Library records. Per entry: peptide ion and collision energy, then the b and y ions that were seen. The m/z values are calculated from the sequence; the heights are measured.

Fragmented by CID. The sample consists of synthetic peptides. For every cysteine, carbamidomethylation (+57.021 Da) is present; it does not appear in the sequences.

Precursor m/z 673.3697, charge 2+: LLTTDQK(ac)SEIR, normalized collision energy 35
* 227.175,8 (b2)
* 288.203,14 (y2)
* 328.223,11 (b3)
* 417.246,10 (y3)
* 429.271,2 (b4)
* 459.238,4 (y7++)
* 504.278,32 (y4)
* 509.762,7 (y8++)
* 544.298,11 (b5)
* 560.286,100 (y9++)
* 616.828,14 (y10++)
* 802.442,27 (y6)
* 842.462,13 (b7)
* 917.469,30 (y7)
* 929.494,4 (b8)
* 1018.516,37 (y8)
* 1058.536,8 (b9)
* 1119.564,47 (y9)
* 1171.620,11 (b10)

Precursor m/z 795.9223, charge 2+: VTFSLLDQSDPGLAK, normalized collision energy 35
* 331.234,2 (y3)
* 348.192,3 (b3)
* 388.255,4 (y4)
* 435.224,3 (b4)
* 485.308,100 (y5)
* 548.308,12 (b5)
* 600.335,45 (y6)
* 622.330,2 (y12++)
* 661.392,23 (b6)
* 687.367,42 (y7)
* 695.864,29 (y13++)
* 746.388,3 (y14++)
* 776.419,17 (b7)
* 815.426,21 (y8)
* 904.477,20 (b8)
* 930.453,82 (y9)
* 991.509,22 (b9)
* 1043.537,66 (y10)
* 1106.536,76 (b10)
* 1156.621,10 (y11)
* 1243.653,11 (y12)
* 1260.611,3 (b12)
* 1373.695,25 (b13)
* 1390.721,2 (y13)
* 1444.732,13 (b14)

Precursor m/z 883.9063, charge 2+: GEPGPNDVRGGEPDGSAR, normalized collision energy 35
* 390.210,36 (y4)
* 550.776,27 (y11++)
* 602.289,15 (y6)
* 667.268,2 (b7)
* 713.837,2 (y14++)
* 742.348,2 (y15++)
* 761.332,2 (b16++)
* 788.353,1 (y8)
* 790.874,100 (y16++)
* 845.375,5 (y9)
* 922.438,2 (b9)
* 979.459,5 (b10)
* 1100.544,12 (y11)
* 1165.523,17 (b12)
* 1377.603,32 (b14)
* 1592.694,2 (b17)

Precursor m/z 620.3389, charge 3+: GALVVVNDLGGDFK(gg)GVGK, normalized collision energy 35
* 242.150,16 (b3)
* 341.218,24 (b4)
* 360.224,2 (y4)
* 375.219,2 (y6++)
* 440.287,18 (b5)
* 461.243,3 (y8++)
* 489.754,6 (y9++)
* 539.355,8 (b6)
* 546.296,3 (y10++)
* 602.362,3 (y5)
* 603.809,3 (y11++)
* 660.831,26 (y12++)
* 710.365,53 (y13++)
* 750.396,2 (b14++)
* 759.899,100 (y14++)
* 809.433,79 (y15++)
* 828.441,2 (b16++)
* 856.952,3 (b17++)
* 865.975,14 (y16++)
* 881.509,1 (b9)

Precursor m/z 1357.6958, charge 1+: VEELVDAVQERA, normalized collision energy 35
* 602.326,15 (y5)
* 673.363,100 (y6)
* 756.377,4 (b7)
* 788.390,4 (y7)
* 855.446,2 (b8)
* 887.458,1 (y8)
* 983.504,1 (b9)
* 1000.542,25 (y9)
* 1112.547,2 (b10)
* 1129.585,31 (y10)
* 1258.627,1 (y11)
* 1268.648,15 (b11)

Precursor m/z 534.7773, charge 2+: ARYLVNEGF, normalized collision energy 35
* 166.086,18 (y1)
* 223.108,27 (y2)
* 228.146,5 (b2)
* 352.150,10 (y3)
* 391.209,3 (b3)
* 423.727,7 (b7++)
* 452.238,33 (b8++)
* 466.193,53 (y4)
* 504.293,30 (b4)
* 565.262,16 (y5)
* 603.361,100 (b5)
* 678.346,2 (y6)
* 717.404,30 (b6)
* 841.409,8 (y7)
* 846.447,55 (b7)
* 903.468,45 (b8)

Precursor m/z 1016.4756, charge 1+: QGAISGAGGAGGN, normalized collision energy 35
* 375.162,5 (y5)
* 432.184,32 (y6)
* 503.221,1 (y7)
* 585.299,58 (b7)
* 642.321,27 (b8)
* 699.342,23 (b9)
* 770.379,72 (b10)
* 827.401,38 (b11)
* 831.396,3 (y11)
* 884.422,100 (b12)

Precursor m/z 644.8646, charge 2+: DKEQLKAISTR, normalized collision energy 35
* 244.129,2 (b2)
* 276.167,1 (y2)
* 338.211,2 (y6++)
* 363.199,13 (y3)
* 373.172,5 (b3)
* 458.782,2 (y8++)
* 476.283,14 (y4)
* 501.230,2 (b4)
* 523.304,20 (y9++)
* 547.320,39 (y5)
* 587.351,100 (y10++)
* 614.314,9 (b5)
* 675.415,38 (y6)
* 742.409,6 (b6)
* 788.499,24 (y7)
* 813.446,4 (b7)
* 916.557,24 (y8)
* 926.531,6 (b8)
* 1045.600,14 (y9)
* 1114.610,2 (b10)

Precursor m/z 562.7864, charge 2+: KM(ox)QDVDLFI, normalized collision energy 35
* 279.170,23 (y2)
* 392.254,3 (y3)
* 423.705,7 (b7++)
* 497.239,100 (b8++)
* 507.281,8 (y4)
* 519.223,5 (b4)
* 618.292,13 (b5)
* 721.377,3 (y6)
* 733.319,6 (b6)
* 846.403,59 (b7)
* 993.471,19 (b8)

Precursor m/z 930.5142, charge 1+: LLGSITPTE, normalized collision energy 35
* 284.197,4 (b3)
* 346.161,48 (y3)
* 371.229,6 (b4)
* 447.209,100 (y4)
* 484.313,6 (b5)
* 560.293,6 (y5)
* 585.361,94 (b6)
* 647.325,7 (y6)
* 682.413,13 (b7)
* 704.346,37 (y7)
* 783.461,41 (b8)
* 817.430,6 (y8)

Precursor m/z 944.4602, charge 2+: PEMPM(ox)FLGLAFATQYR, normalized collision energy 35
* 338.182,4 (y2)
* 358.143,11 (b3)
* 455.196,1 (b4)
* 466.241,5 (y3)
* 567.289,18 (y4)
* 602.231,6 (b5)
* 638.326,26 (y5)
* 717.366,1 (y12++)
* 749.300,8 (b6)
* 765.892,100 (y13++)
* 785.394,41 (y6)
* 831.413,53 (y14++)
* 856.431,45 (y7)
* 862.384,32 (b7)
* 895.934,1 (y15++)
* 919.405,6 (b8)
* 969.515,17 (y8)
* 1026.537,91 (y9)
* 1032.489,15 (b9)
* 1103.526,14 (b10)
* 1139.621,25 (y10)
* 1250.595,9 (b11)
* 1286.689,18 (y11)
* 1321.632,6 (b12)
* 1422.680,3 (b13)
* 1433.725,3 (y12)
* 1530.777,51 (y13)
* 1550.738,2 (b14)
* 1661.818,5 (y14)
* 1713.802,3 (b15)

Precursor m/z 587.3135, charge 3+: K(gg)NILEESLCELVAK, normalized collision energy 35
* 218.150,17 (y2)
* 317.218,22 (y3)
* 356.703,3 (b5++)
* 357.188,3 (b2)
* 360.191,12 (y6++)
* 416.733,19 (y7++)
* 421.224,7 (b6++)
* 430.302,12 (y4)
* 460.250,16 (y8++)
* 464.740,20 (b7++)
* 470.272,10 (b3)
* 521.282,49 (b8++)
* 524.771,8 (y9++)
* 559.345,37 (y5)
* 601.298,11 (b9++)
* 645.834,3 (y11++)
* 665.819,9 (b10++)
* 702.376,8 (y12++)
* 712.399,12 (b5)
* 719.376,100 (y6)
* 722.361,31 (b11++)
* 759.398,20 (y13++)
* 771.895,36 (b12++)
* 807.414,21 (b13++)
* 832.460,20 (y7)
* 841.441,13 (b6)
* 919.492,10 (y8)
* 928.473,11 (b7)
* 1041.557,5 (b8)
* 1048.534,2 (y9)

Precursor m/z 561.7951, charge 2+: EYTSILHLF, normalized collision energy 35
* 166.086,4 (y1)
* 265.160,4 (y4++)
* 279.170,8 (y2)
* 293.113,6 (b2)
* 394.161,3 (b3)
* 416.229,44 (y3)
* 479.256,6 (b8++)
* 529.313,100 (y4)
* 594.277,4 (b5)
* 642.397,35 (y5)
* 707.361,2 (b6)
* 729.429,20 (y6)
* 830.477,19 (y7)
* 844.420,2 (b7)
* 957.504,5 (b8)